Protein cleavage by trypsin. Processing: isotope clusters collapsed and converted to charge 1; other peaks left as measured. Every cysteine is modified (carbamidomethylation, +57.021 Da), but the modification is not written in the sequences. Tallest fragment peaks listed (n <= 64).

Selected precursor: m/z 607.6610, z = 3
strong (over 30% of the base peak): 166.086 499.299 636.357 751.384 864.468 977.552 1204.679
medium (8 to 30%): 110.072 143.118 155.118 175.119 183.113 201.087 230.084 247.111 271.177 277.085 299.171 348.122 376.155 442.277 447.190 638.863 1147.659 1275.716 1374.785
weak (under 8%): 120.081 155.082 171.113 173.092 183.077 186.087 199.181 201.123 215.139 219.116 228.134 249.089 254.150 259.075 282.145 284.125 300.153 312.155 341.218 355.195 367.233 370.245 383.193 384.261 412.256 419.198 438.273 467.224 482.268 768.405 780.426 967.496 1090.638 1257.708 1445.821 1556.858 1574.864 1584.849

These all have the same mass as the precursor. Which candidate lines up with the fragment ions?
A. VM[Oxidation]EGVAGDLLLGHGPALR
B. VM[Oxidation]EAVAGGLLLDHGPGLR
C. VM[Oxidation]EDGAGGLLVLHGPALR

B, that is, VM[Oxidation]EAVAGGLLLDHGPGLR. The counts of b and y ions that match are 5 for A, 17 for B and 5 for C.

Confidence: 0.99
Marked peaks:
* 110.072 = imm(H)
* 143.118 = int(AV-CO)
* 155.082 = int(GP)
* 171.113 = int(AV)
* 173.092 = int(EA-CO)
* 175.119 = y1
* 183.077 = int(EA-H2O)
* 183.113 = b2-CH4SO
* 186.087 = int(AGG)
* 201.087 = int(EA)
* 219.116 = a2
* 228.134 = int(VAG)
* 247.111 = b2
* 249.089 = int(M[Oxidation]E-CO)
* 259.075 = int(M[Oxidation]E-H2O)
* 271.177 = y2-NH3
* 277.085 = int(M[Oxidation]E)
* 282.145 = int(EAV-H2O)
* 299.171 = int(AVAG)
* 300.153 = int(EAV)
* 312.155 = b3-CH4SO
* 341.218 = int(GGLL)
* 348.122 = int(M[Oxidation]EA)
* 376.155 = b3
* 383.193 = b4-CH4SO
* 419.198 = a4
* 442.277 = y4
* 447.190 = b4
* 482.268 = y5-NH3
* 499.299 = y5
* 636.357 = y6
* 751.384 = y7
* 780.426 = b9-CH4SO
* 864.468 = y8
* 977.552 = y9
* 1090.638 = y10
* 1147.659 = y11
* 1204.679 = y12
* 1257.708 = y13-H2O
* 1275.716 = y13
* 1374.785 = y14
* 1445.821 = y15
* 1556.858 = y16-H2O
* 1574.864 = y16